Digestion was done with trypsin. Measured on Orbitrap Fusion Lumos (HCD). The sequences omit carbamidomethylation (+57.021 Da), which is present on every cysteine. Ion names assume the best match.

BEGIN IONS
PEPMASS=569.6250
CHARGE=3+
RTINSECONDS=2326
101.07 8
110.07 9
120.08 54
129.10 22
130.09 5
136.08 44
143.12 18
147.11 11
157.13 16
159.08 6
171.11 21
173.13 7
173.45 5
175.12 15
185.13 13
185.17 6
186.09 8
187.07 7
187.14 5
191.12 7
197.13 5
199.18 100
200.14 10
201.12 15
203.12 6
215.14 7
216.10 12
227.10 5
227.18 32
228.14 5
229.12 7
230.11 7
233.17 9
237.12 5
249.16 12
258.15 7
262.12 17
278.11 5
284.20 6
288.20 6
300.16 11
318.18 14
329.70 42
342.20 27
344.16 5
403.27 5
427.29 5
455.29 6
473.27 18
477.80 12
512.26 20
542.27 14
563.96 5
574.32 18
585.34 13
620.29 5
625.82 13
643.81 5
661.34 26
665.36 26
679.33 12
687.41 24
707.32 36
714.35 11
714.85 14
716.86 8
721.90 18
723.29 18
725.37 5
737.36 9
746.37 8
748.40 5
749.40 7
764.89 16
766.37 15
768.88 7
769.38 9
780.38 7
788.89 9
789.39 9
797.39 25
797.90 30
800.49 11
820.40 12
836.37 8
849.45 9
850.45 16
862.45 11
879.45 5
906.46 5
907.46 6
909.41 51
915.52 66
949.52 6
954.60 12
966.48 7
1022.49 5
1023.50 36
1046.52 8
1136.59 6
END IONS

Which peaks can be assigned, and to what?
101.07  Imm-Q
110.07  Imm-H
120.08  Imm-F
136.08  Imm-Y
143.12  a(2)
171.11  b(2)
175.12  y(1)
258.15  b(3)
344.16  int. GSQA
512.26  y(9)²⁺
542.27  y(4)
625.82  y(11)²⁺
661.34  y(12)²⁺
679.33  y(5)
716.86  y(13)-NH3²⁺
725.37  y(13)²⁺
766.37  y(6)
768.88  y(14)²⁺
769.38  y(14)²⁺ 13C
788.89  y(15)-NH3²⁺
789.39  y(15)-NH3²⁺ 13C
797.39  y(15)²⁺
797.90  y(15)²⁺ 13C
879.45  y(7)
966.48  y(8)
1023.50  y(9)
1136.59  y(10)

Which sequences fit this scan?
  IGSQANIGSLSHGFYR (confidence 99%)

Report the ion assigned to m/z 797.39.
m/z 797.39 is due to y(15)²⁺, that is, the last 15 residues (GSQANIGSLSHGFYR), charge 2+.